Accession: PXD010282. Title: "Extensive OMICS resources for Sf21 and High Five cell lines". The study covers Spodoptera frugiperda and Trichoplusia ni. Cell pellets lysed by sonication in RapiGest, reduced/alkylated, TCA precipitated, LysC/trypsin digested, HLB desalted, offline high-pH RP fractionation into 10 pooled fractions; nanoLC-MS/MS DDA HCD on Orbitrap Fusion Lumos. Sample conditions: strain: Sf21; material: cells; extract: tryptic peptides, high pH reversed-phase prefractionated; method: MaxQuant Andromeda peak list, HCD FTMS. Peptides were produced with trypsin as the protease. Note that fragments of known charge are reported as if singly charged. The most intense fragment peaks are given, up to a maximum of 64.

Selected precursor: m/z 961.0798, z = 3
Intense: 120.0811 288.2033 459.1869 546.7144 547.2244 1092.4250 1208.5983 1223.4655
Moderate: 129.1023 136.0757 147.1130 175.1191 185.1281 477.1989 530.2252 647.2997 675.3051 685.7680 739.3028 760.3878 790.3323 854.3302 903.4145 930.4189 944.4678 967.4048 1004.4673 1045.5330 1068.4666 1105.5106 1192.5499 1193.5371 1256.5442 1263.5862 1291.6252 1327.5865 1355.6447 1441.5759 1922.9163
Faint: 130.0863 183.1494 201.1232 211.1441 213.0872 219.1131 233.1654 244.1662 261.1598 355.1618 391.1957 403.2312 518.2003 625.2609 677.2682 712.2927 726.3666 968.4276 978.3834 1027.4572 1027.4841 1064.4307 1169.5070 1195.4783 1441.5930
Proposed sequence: M(ox)DHLSC(cam)FAGGMFALASTTLDNSM(ox)SER
ID confidence: 99%
Theoretical neutral mass: 2880.2187 Da
Precursor mass error: -0.4 ppm
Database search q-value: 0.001
Assignments: {"Imm-F": 120.0811, "y1": 175.1191, "y3": 391.1957, "internal-FALA": 403.2312, "b9²⁺": 518.2003, "b10²⁺": 546.7144, "y5": 625.2609, "y6-CH4SO": 675.3051, "b12²⁺": 685.7680, "b13-H2O²⁺": 712.2927, "y6": 739.3028, "y7-CH4SO": 790.3323, "y7": 854.3302, "y8-CH4SO": 903.4145, "y8": 967.4048, "b8": 978.3834, "y9-CH4SO": 1004.4673, "a10": 1064.4307, "y9": 1068.4666, "b10": 1092.4250, "y10-CH4SO": 1105.5106, "y10": 1169.5070, "y11-CH4SO": 1192.5499, "a11": 1195.4783, "b11": 1223.4655, "y11": 1256.5442, "y12-CH4SO": 1263.5862, "y12": 1327.5865, "b13": 1441.5759}